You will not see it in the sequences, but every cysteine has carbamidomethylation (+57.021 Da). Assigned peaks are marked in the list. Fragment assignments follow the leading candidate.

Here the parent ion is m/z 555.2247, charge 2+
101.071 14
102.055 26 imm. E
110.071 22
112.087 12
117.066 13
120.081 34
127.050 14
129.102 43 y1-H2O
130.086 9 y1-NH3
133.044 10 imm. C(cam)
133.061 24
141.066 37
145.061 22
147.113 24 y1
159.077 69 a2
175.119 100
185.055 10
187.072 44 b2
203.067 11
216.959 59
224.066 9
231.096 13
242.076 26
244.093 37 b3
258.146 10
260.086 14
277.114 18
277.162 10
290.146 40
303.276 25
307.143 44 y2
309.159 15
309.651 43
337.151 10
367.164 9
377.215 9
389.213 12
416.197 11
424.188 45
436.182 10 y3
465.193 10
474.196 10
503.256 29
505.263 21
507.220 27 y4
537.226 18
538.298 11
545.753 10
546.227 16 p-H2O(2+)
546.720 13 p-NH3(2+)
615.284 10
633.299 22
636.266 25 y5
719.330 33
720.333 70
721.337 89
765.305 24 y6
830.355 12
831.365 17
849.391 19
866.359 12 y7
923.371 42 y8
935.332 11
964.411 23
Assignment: GEGTEEAECK - 0.99
Monoisotopic mass: 1108.4343 Da | Intensity explained: 30% | Cleavages seen: 8 of 9 | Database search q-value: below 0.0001 | Protein's organism: Homo sapiens | Residues whose order the peaks leave open: G1-E2

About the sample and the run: The material is from Homo sapiens. Conditions of this sample: material: brain tissue; clinical group: idiopathic Parkinson's disease. Proteolysis: trypsin. Fragmentation was carried out by HCD, with Q Exactive HF as the instrument.